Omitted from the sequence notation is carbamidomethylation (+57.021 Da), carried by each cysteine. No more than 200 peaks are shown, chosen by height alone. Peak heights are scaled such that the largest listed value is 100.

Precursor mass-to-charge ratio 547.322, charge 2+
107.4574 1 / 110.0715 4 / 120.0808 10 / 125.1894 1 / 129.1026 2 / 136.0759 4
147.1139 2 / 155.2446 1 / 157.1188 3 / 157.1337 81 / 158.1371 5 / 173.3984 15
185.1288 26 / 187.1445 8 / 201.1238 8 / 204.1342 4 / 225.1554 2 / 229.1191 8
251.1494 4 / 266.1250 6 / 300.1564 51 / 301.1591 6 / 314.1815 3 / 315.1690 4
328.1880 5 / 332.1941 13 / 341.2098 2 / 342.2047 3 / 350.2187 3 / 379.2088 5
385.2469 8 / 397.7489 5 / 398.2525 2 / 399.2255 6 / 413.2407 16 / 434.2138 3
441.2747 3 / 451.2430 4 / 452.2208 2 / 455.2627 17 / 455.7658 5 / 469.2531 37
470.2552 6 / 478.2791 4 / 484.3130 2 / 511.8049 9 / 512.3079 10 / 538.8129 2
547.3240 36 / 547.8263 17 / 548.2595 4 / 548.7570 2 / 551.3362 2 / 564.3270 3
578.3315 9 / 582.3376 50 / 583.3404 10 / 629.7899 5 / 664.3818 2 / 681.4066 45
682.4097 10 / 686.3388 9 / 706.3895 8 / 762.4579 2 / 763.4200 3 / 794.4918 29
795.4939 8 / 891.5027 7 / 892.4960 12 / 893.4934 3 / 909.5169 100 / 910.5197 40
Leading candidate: AIDLVIHQGK
Confidence in the match: firm
PTMs: none
Share of listed intensity explained: 88%
Backbone bonds with an ion: 9 of 9
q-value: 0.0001
From protein: dTDP-glucose 4,6-dehydratase (rffG1, A0A0D8FY04)
Organism: Ferrimicrobium acidiphilum
Precursor neutral mass: 1092.629 Da
Fragment matches: 909.5169: y8, 157.1337: a2, 300.1564: b3, 582.3376: y5, 681.4066: y6, 910.5197: y8 13C, 469.2531: y4, 547.3240: prec 2+, 794.4918: y7, 185.1288: b2, 455.2627: y8 2+, 547.8263: prec 2+ 13C, 413.2407: b4, 332.1941: y3, 892.4960: y8-NH3, 682.4097: y6 13C, 512.3079: b5, 583.3404: y5 13C, 511.8049: y9 2+, 229.1191: internal ID, 385.2469: a4, 201.1238: internal ID-CO, 795.4939: y7 13C, 891.5027: y8-H2O, 470.2552: y4 13C, 301.1591: b3 13C, 266.1250: internal HQ, 328.1880: internal DLV, 379.2088: internal IHQ, 455.7658: y8 2+ 13C, 397.7489: y7 2+, 158.1371: a2 13C, 478.2791: internal VIHQ, 315.1690: y3-NH3, 110.0715: imm. H, 204.1342: y2, 451.2430: y4-H2O, 251.1494: internal IH, 350.2187: internal VIH, 893.4934: y8-NH3 13C, 314.1815: y3-H2O, 342.2047: internal IDL, 441.2747: internal IDLV, 664.3818: y6-NH3, 484.3130: a5, 398.2525: y7 2+ 13C, 341.2098: y6 2+, 762.4579: b7, 538.8129: prec-NH3 2+, 147.1139: y1, 129.1026: y1-H2O

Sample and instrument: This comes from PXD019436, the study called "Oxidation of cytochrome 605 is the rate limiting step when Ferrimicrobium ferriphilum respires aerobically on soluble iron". Material from Ferrimicrobium acidiphilum DSM 19497 was analysed. Sample details: run type: fraction series; strain: DSM 19497; material: cells; fraction: basic reverse phase fraction 10. Proteolysis: trypsin. For these measurements the instrument was Orbitrap Fusion and fragmentation was done by HCD.